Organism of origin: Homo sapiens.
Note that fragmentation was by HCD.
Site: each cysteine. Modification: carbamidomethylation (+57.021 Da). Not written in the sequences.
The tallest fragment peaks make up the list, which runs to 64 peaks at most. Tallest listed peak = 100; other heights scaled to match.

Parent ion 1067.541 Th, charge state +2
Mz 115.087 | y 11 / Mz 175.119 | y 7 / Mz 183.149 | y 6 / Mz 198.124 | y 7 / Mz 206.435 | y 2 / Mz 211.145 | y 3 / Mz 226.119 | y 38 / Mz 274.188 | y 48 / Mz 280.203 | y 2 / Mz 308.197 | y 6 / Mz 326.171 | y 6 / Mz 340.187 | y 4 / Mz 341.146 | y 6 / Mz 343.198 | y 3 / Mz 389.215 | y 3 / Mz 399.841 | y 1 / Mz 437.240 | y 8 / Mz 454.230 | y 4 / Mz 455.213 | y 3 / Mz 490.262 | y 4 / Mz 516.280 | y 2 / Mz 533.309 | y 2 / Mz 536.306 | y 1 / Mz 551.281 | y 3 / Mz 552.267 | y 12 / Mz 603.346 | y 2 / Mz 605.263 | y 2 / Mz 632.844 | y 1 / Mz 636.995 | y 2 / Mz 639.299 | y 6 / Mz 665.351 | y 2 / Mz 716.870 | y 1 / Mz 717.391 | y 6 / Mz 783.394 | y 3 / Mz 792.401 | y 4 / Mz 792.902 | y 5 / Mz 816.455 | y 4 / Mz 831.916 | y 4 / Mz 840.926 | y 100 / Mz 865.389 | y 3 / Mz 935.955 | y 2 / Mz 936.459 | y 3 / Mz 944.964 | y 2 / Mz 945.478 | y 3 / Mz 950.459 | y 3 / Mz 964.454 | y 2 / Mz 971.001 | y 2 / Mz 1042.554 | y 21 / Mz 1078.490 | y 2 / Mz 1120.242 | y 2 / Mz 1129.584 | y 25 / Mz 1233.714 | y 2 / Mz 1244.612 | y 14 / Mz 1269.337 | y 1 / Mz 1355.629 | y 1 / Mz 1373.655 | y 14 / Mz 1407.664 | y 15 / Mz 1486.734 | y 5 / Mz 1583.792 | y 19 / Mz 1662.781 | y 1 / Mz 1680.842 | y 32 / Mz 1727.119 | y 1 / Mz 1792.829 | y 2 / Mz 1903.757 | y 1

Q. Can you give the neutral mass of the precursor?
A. Multiplying (m/z − 1.00728) by 2 gives a neutral mass of 2133.067 Da.

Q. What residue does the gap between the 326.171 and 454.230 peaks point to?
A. The peaks are 128.059 apart, matching glutamine (Q) with residue mass 128.059.

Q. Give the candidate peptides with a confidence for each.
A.
#1 LDPQPPIEDSPEVNITDVR 99%

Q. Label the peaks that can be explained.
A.
y1: 175.12
y2: 274.19
y3: 389.22
y4: 490.26
y5: 603.35
y6: 717.39
y7: 816.46
y9: 1042.55
y10: 1129.58
y11: 1244.61
y12: 1373.66
y13: 1486.73
y14: 1583.79
y14 2+: 792.40
y15: 1680.84
y15 2+: 840.93
b3: 326.17
b4: 454.23
b5: 551.28
y14-H2O 2+: 783.39
y15-H2O 2+: 831.92
y17-NH3 2+: 944.96
int. PI-CO: 183.15
int. PQ-CO: 198.12
int. PI: 211.15
int. PQ: 226.12
int. PPI: 308.20
int. PIE: 340.19
int. DPQ: 341.15
int. PPIE: 437.24
int. PIED: 455.21
int. PQPPI: 533.31
int. PPIED: 552.27
int. PPIEDS: 639.30
y14 2+ isotope: 792.90

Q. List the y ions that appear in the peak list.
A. y1, y2, y3, y4, y5, y6, y7, y9, y10, y11, y12, y13, y14 and y15.

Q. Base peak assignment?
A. The peak at m/z 840.926 belongs to y15 2+, i.e. the last 15 residues (PPIEDSPEVNITDVR), charge 2+.

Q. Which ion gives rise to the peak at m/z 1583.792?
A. m/z 1583.792, ion y14, the last 14 residues (PIEDSPEVNITDVR), charge 1+.

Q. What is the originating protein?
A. Transketolase-like protein 1 (TKTL1, P51854), residues 258 to 276.